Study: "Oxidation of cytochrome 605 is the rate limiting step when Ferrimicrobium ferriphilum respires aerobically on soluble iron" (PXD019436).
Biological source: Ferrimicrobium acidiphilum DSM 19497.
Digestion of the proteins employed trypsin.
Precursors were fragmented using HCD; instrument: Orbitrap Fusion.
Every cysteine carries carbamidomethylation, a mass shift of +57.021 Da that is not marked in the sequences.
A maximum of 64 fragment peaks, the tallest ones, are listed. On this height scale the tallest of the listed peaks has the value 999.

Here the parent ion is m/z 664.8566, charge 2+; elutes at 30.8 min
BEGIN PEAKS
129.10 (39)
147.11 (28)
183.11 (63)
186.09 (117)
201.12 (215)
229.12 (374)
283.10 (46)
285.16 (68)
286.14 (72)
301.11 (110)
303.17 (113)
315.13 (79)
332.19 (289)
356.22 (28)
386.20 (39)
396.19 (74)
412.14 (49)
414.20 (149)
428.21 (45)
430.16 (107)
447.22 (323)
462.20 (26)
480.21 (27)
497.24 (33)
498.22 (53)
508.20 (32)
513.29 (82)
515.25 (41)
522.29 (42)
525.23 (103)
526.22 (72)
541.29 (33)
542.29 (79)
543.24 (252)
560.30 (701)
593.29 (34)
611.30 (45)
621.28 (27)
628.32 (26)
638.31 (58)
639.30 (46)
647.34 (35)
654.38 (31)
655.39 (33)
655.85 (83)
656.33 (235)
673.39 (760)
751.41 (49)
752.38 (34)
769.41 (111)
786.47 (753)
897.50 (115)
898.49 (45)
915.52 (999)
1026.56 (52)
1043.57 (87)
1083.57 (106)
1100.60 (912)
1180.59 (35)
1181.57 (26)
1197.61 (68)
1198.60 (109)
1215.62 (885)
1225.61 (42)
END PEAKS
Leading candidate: IDGQELILDGQK
Posterior probability: 99%
Modified residues: none; Chemical formula: C57H97N15O21; Calculated mass: 1327.6983 Da; Precursor mass error: +0.2 ppm; Intensity explained: 88%; Source protein: Acryloyl-CoA reductase (NADH) (acrC, A0A0D8FYG6); Location: 149-160; Protein's organism: Ferrimicrobium acidiphilum; Precursor neutral mass: 1327.699 Da; Residues the ladder does not order: G10-Q11
Fragment assignments: 147.11 = y1 | 332.19 = y3 | 447.22 = y4 | 560.30 = y5 | 673.39 = y6 | 786.47 = y7 | 915.52 = y8 | 1043.57 = y9 | 522.29 = y9^2 | 1100.60 = y10 | 1215.62 = y11 | 229.12 = b2 | 286.14 = b3 | 414.20 = b4 | 543.24 = b5 | 769.41 = b7 | 129.10 = y1-H2O | 542.29 = y5-H2O | 897.50 = y8-H2O | 898.49 = y8-NH3 | 513.29 = y9-H2O^2 | 1083.57 = y10-NH3 | 1197.61 = y11-H2O | 1198.60 = y11-NH3 | 396.19 = b4-H2O | 525.23 = b5-H2O | 526.22 = b5-NH3 | 638.31 = b6-H2O | 639.30 = b6-NH3 | 752.38 = b7-NH3 | 201.12 = a2 | 386.20 = a4 | 515.25 = a5 | 655.85 = precursor-H2O^2 | 186.09 = int(GQ) | 301.11 = int(DGQ) | 315.13 = int(GQE) | 356.22 = int(ELI) | 428.21 = int(GQEL) | 430.16 = int(DGQE)